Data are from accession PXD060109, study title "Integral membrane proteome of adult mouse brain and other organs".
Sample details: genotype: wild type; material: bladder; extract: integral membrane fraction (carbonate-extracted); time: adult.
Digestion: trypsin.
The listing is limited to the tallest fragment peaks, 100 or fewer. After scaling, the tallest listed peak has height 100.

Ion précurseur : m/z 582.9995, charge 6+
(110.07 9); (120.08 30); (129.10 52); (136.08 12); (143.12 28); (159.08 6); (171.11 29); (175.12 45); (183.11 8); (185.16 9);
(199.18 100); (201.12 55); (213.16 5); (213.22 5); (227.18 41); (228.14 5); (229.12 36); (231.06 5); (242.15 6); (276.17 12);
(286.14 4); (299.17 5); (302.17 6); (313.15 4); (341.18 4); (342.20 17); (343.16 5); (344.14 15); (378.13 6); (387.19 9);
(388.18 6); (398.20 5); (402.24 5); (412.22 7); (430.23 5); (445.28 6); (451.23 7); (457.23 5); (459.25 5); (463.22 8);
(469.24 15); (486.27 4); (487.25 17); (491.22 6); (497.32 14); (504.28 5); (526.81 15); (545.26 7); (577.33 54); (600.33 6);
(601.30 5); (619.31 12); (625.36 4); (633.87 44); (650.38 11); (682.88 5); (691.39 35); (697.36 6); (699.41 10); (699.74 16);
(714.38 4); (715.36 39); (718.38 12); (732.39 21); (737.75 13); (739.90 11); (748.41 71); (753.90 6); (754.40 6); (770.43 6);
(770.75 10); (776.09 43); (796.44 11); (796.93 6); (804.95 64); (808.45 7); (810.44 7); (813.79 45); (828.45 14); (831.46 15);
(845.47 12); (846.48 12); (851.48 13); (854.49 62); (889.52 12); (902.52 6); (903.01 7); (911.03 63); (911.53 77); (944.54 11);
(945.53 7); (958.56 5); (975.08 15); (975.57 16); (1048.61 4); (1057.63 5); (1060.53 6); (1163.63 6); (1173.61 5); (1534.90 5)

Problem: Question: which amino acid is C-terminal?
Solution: Arginine, written R.

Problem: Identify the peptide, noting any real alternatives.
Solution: VAASTGIDLLLLDDFKLVINDLTYHVRPPKR [very high]

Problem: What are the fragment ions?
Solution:
  175.12 y1
  497.32 y4
  445.28 y7++
  526.81 y8++
  577.33 y9++
  633.87 y10++
  691.39 y11++
  748.41 y12++
  804.95 y13++
  854.49 y14++
  911.03 y15++
  975.08 y16++
  650.38 y16+++
  1048.61 y17++
  699.41 y17+++
  737.75 y18+++
  1163.63 y19++
  776.09 y19+++
  813.79 y20+++
  851.48 y21+++
  171.11 b2
  242.15 b3
  430.23 b5
  487.25 b6
  600.33 b7
  715.36 b8
  828.45 b9
  625.36 y10-NH3++
  739.90 y12-NH3++
  796.44 y13-NH3++
  845.47 y14-H2O++
  902.52 y15-NH3++
  412.22 b5-H2O
  469.24 b6-H2O
  810.44 b9-H2O
  143.12 a2
  402.24 a5
  459.25 a6
  159.08 int. AS
  185.16 int. LV-CO
  199.18 int. LL-CO
  201.12 int. ID-CO
  213.16 int. LV
  227.18 int. LL
  228.14 int. IN
  229.12 int. ID
  231.06 int. DD
  276.17 int. FK
  286.14 int. GID
  342.20 int. IDL
  343.16 int. IND
  344.14 int. LDD
  387.19 int. TGID
  457.23 int. LLDD
  504.28 int. DFKL
  110.07 imm(H)
  120.08 imm(F)
  136.08 imm(Y)
  699.74 y17+++ M+1
  903.01 y15-NH3++ M+1
  911.53 y15++ M+1

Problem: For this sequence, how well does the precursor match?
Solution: With a calculated m/z of 582.9990, the error comes to +0.8 ppm.

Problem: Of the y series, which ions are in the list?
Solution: y1, y4, y7, y8, y9, y10, y11, y12, y13, y14, y15, y16, y17, y18, y19, y20 and y21.

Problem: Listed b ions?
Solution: b2, b3, b5, b6, b7, b8 and b9.

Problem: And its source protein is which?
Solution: Calcium uniporter protein, mitochondrial (Mcu, Q3UMR5), residues 134 to 164.